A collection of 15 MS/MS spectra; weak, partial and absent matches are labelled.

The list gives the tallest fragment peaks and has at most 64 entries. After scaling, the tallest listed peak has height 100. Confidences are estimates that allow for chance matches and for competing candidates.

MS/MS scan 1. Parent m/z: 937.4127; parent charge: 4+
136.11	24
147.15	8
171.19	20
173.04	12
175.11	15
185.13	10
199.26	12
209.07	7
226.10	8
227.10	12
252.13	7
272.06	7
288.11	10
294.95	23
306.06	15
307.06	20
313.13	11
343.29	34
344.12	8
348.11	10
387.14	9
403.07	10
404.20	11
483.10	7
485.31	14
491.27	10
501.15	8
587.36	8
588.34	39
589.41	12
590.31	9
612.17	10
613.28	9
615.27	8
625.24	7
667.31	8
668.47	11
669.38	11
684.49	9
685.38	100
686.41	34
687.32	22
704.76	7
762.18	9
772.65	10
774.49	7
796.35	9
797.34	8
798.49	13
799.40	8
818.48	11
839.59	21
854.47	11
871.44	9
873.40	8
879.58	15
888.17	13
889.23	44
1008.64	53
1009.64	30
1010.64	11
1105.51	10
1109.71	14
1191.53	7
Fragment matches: nothing assigned
Candidate peptides: no peptide assigned

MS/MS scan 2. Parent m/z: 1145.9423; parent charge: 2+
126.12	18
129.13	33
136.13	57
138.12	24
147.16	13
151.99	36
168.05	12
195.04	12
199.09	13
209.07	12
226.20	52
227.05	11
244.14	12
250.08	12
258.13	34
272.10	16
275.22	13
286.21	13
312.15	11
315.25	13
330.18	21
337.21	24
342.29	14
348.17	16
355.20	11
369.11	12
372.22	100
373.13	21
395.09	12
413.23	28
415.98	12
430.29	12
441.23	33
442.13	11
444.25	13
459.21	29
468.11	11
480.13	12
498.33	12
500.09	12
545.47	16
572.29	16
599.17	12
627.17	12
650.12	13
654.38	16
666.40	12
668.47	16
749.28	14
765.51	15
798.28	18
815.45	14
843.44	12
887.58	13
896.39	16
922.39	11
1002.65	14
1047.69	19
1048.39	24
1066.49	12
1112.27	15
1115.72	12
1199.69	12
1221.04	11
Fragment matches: 147.16 [y1]; 275.22 [y2]; 372.22 [y3]; 459.21 [y4]; 572.29 [y5]; 815.45 [y7]; 749.28 [y13^2]; 441.23 [b4]; 498.33 [b5]; 627.17 [b6]; 1048.39 [b9]; 129.13 [y1-H2O]; 258.13 [y2-NH3]; 355.20 [y3-NH3]; 199.09 [b2-H2O]; 480.13 [b5-H2O]; 413.23 [a4]; 599.17 [a6]; 373.13 [y3 iso1]; 442.13 [b4 iso1]
Candidate peptides:
1. SESHGES(+79.97)SS(+79.97)ELGEQDLSPQK, probability 45%
2. SESHGES(+79.97)S(+79.97)SELGEQDLSPQK, probability 25%
3. SESHGESS(+79.97)S(+79.97)ELGEQDLSPQK, probability 15%

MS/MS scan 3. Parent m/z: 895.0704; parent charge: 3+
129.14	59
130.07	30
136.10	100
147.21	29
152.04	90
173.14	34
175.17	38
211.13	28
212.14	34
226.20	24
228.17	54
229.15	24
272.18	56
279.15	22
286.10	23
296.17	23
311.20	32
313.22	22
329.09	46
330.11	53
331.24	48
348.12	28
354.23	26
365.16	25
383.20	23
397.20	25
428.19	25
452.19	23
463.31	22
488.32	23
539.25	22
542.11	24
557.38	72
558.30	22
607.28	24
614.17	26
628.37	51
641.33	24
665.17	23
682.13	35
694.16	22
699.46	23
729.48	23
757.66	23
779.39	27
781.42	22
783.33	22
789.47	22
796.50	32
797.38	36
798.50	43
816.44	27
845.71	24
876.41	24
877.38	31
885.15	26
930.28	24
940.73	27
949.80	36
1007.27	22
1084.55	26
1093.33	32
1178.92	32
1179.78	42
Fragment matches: nothing assigned
Candidate peptides: unknown

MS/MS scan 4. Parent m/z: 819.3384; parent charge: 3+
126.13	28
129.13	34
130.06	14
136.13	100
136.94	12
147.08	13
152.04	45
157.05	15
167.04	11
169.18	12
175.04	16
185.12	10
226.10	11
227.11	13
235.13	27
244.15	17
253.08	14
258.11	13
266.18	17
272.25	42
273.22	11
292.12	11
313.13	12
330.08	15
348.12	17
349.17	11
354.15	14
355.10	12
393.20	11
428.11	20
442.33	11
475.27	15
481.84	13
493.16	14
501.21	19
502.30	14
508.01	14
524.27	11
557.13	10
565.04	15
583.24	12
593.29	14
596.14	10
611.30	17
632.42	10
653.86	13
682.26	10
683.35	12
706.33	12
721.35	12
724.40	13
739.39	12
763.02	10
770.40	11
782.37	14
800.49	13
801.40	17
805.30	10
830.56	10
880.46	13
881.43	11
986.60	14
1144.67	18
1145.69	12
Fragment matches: nothing assigned
Candidate peptides: unknown

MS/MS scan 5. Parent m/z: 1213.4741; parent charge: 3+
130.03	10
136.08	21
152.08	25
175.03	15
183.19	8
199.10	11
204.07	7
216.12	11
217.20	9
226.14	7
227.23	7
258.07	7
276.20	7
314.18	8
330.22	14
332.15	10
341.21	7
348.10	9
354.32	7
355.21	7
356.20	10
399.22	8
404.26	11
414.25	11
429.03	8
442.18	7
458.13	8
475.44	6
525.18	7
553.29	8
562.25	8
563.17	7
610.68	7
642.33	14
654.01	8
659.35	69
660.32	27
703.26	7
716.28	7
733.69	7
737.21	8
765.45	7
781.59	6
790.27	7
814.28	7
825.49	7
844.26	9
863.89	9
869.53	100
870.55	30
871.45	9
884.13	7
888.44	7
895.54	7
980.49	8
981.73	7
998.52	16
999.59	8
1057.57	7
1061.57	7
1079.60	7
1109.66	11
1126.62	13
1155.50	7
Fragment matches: nothing assigned
Candidate peptides: no reliable match

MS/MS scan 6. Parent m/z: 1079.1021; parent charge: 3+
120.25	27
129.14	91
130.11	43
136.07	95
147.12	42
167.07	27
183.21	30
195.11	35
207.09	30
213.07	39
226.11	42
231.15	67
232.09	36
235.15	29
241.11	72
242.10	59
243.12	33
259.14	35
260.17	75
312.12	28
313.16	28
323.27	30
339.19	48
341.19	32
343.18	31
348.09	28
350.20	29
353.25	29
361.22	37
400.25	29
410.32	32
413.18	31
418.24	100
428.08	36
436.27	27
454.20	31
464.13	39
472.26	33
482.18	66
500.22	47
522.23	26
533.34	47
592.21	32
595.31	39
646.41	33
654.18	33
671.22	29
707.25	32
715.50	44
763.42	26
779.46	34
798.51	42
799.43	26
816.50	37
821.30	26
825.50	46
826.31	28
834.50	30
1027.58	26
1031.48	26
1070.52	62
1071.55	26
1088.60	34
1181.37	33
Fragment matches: nothing assigned
Candidate peptides: no peptide assigned

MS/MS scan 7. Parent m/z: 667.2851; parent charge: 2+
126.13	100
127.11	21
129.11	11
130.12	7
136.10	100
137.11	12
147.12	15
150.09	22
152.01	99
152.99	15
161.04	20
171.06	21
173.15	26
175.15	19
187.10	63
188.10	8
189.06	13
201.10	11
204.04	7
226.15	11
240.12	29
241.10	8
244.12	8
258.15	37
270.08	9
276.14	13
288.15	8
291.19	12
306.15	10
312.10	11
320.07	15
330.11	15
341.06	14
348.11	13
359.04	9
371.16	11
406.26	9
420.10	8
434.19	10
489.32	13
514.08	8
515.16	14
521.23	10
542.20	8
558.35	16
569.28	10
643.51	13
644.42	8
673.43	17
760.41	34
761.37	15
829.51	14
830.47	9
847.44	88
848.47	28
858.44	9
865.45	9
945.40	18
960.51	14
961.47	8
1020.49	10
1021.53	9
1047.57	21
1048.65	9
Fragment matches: 175.15 [y1]; 288.15 [y2]; 489.32 [y4]; 858.44 [y7]; 945.40 [y8]; 189.06 [b2]; 276.14 [b3]; 558.35 [y5-H3PO4]; 673.43 [y6-H3PO4]; 760.41 [y7-H3PO4]; 847.44 [y8-H3PO4]; 960.51 [y9-H3PO4]; 1047.57 [y10-H3PO4]; 171.06 [b2-H2O]; 258.15 [b3-H2O]; 371.16 [b4-H2O]; 161.04 [a2]; 761.37 [y7-H3PO4 iso1]; 848.47 [y8-H3PO4 iso1]; 961.47 [y9-H3PO4 iso1]; 1048.65 [y10-H3PO4 iso1]
Candidate peptides:
1. TSSLSSDS(+79.97)SNLR, probability 70%
2. TSSLSSDSS(+79.97)NLR, probability 25%

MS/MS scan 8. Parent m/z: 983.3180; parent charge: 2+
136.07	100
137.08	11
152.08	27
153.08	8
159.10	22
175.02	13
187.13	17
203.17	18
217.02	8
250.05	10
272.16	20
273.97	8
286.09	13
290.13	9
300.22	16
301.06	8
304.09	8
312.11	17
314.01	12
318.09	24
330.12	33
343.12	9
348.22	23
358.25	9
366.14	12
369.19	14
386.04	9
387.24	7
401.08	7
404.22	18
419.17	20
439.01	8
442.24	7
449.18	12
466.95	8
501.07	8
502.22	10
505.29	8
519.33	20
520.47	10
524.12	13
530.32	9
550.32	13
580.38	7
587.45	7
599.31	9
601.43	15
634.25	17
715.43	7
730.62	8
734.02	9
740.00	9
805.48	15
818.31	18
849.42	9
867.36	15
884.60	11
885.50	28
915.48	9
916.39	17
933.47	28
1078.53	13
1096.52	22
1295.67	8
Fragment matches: 404.22 [y3]; 519.33 [y4]; 634.25 [y5]; 916.39 [y7]; 187.13 [b2]; 818.31 [y7-H3PO4]; 933.47 [y8-H3PO4]; 1096.52 [y9-H3PO4]; 343.12 [b4-H3PO4]; 159.10 [a2]; 136.07 [Imm-Y]
Candidate peptides:
1. DASS(+79.97)DSEYDS(+79.97)DDDRTK, probability 65%
2. DASSDS(+79.97)EYDS(+79.97)DDDRTK, probability 25%
3. DAS(+79.97)SDSEYDS(+79.97)DDDRTK, probability 5%

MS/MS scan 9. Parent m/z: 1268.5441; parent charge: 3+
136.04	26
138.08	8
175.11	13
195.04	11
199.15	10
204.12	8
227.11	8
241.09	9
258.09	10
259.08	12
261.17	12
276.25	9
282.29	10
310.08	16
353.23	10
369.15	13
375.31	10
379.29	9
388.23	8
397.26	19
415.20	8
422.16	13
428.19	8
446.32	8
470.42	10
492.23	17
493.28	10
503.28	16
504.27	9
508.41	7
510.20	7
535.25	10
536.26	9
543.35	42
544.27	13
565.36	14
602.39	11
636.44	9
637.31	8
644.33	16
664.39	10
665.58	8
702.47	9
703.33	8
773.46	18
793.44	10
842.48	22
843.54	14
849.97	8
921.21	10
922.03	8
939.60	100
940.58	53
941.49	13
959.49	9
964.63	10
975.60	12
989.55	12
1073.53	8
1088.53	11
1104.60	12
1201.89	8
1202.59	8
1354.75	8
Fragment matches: 276.25 [y2]; 375.31 [y3]; 446.32 [y4]; 543.35 [y5]; 644.33 [y6]; 842.48 [y8]; 470.42 [y9^2]; 1202.59 [y22^2]; 195.04 [b2]; 310.08 [b3]; 510.20 [b5]; 1073.53 [b10]; 258.09 [y2-H2O]; 428.19 [y4-H2O]; 492.23 [b5-H2O]; 702.47 [b7-H2O]; 773.46 [b8-H2O]; 1088.53 [b11-H3PO4]; 939.60 [y9 or y17^2]; 136.04 [Imm-Y]; 544.27 [y5 iso1]; 843.54 [y8 iso1]
Candidate peptides:
1. GHDLSPLAS(+79.97)DILTNTS(+79.97)GSMDEGDDYLPPTTPAVEK, probability 10%
2. GHDLSPLAS(+79.97)DILTNTSGS(+79.97)MDEGDDYLPPTTPAVEK, probability 10%
3. GHDLS(+79.97)PLASDILTNTS(+79.97)GSMDEGDDYLPPTTPAVEK, probability 10%
4. GHDLS(+79.97)PLASDILTNTSGS(+79.97)MDEGDDYLPPTTPAVEK, probability 10%
5. something else, probability 60%

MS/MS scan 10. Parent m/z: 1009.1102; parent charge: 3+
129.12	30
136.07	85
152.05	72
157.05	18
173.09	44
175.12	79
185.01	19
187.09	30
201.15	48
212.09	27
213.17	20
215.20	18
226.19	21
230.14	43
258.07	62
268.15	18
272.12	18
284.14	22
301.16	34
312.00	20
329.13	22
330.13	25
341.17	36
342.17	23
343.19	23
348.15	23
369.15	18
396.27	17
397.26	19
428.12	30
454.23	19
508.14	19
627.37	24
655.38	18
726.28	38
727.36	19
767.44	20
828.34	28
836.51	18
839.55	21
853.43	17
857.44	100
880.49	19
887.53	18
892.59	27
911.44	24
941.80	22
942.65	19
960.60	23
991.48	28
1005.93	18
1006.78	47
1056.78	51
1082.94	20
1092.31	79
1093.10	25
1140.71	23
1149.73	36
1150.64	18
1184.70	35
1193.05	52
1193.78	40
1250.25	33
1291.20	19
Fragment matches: nothing assigned
Candidate peptides: no confident match

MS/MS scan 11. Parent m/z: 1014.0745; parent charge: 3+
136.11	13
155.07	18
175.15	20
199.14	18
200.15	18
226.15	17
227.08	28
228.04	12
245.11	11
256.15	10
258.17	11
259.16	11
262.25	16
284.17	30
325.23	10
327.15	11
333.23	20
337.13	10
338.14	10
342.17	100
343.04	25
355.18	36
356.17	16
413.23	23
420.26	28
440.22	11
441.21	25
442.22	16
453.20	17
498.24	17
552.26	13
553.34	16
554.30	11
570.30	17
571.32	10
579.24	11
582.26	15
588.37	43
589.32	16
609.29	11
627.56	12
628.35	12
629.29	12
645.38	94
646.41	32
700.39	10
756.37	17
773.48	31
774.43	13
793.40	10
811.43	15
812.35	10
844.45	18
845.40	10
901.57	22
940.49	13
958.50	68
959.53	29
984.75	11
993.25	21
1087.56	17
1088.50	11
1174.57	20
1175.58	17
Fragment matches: nothing assigned
Candidate peptides: unknown

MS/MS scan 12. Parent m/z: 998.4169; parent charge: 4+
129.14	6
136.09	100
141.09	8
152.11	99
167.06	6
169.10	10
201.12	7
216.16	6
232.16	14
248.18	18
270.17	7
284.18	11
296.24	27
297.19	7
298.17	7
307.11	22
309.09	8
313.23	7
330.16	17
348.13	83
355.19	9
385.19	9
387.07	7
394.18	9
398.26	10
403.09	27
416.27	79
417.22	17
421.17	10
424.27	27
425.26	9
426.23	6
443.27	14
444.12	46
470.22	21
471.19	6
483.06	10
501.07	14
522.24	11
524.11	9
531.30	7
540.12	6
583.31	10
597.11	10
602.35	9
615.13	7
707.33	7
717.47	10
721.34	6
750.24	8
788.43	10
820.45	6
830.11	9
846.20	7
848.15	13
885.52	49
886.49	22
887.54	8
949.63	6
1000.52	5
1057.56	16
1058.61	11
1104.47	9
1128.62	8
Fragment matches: nothing assigned
Candidate peptides: no peptide assigned

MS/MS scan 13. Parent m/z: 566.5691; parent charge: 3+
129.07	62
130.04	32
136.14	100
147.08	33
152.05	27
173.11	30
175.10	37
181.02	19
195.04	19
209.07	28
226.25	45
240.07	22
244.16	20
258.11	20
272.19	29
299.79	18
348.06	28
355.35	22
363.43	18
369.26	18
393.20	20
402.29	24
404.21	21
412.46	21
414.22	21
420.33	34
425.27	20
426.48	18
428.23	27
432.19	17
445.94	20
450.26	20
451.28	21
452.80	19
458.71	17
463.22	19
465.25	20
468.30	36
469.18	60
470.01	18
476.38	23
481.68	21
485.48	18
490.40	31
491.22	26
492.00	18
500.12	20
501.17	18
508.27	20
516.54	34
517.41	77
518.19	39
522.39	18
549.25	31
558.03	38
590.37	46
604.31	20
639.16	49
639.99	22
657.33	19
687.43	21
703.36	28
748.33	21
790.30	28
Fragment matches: 175.10 [y1]; 500.12 [y4]; 226.25 [b2]; 420.33 [b4]; 517.41 [b5]; 604.31 [y6-H3PO4]; 402.29 [y4-H3PO4 or b4-H2O]
Candidate peptides:
1. KPPPPAS(+79.97)PGSSDS(+79.97)SAR, probability 65%
2. KPPPPAS(+79.97)PGSSDSS(+79.97)AR, probability 15%
3. KPPPPAS(+79.97)PGSS(+79.97)DSSAR, probability 10%

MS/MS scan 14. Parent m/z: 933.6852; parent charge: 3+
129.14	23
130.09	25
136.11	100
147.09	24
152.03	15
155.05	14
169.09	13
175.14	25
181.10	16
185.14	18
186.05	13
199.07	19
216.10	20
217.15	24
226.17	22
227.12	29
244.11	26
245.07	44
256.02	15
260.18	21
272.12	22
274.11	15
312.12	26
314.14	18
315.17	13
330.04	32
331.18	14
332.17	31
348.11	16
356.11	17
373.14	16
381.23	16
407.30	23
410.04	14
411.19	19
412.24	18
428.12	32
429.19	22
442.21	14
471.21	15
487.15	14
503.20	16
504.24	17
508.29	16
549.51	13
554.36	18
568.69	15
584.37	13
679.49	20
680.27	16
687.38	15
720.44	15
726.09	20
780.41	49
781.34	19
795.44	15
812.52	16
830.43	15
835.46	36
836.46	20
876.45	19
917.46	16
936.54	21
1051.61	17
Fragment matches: nothing assigned
Candidate peptides: no confident match

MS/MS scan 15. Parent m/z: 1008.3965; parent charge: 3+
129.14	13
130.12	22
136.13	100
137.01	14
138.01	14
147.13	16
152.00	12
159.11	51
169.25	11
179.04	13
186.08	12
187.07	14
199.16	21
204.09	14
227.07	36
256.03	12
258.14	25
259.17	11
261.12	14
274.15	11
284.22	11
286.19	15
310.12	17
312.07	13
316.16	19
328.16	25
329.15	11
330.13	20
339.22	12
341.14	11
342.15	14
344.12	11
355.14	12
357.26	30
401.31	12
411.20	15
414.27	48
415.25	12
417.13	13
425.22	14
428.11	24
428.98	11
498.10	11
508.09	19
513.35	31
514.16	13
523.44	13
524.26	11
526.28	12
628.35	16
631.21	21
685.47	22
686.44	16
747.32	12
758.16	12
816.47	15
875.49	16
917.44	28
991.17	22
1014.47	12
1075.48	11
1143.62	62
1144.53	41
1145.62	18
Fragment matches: 147.13 [y1]; 357.26 [y3]; 414.27 [y4]; 513.35 [y5]; 628.35 [y6]; 685.47 [y7]; 816.47 [y8]; 917.44 [y9]; 1143.62 [y11]; 286.19 [b2]; 401.31 [b3]; 129.14 [y1-H2O]; 130.12 [y1-NH3]; 339.22 [y3-H2O]; 258.14 [a2]; 159.11 [Imm-W]; 415.25 [y4 iso1]; 514.16 [y5 iso1]; 1144.53 [y11 iso1]
Candidate peptides:
1. WVDSS(+79.97)PENSGSDWDS(+79.97)APETMGDVGPLK, probability 25%
2. WVDSS(+79.97)PENS(+79.97)GSDWDSAPETMGDVGPLK, probability 15%
3. WVDS(+79.97)S(+79.97)PENSGSDWDSAPETMGDVGPLK, probability 15%
4. WVDSS(+79.97)PENSGS(+79.97)DWDSAPETMGDVGPLK, probability 15%
5. something else, probability 30%

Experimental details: Material from Mus musculus was analysed. These spectra were measured on Orbitrap Fusion Lumos. Low-resolution MS/MS; allow 0.5 m/z on fragment masses.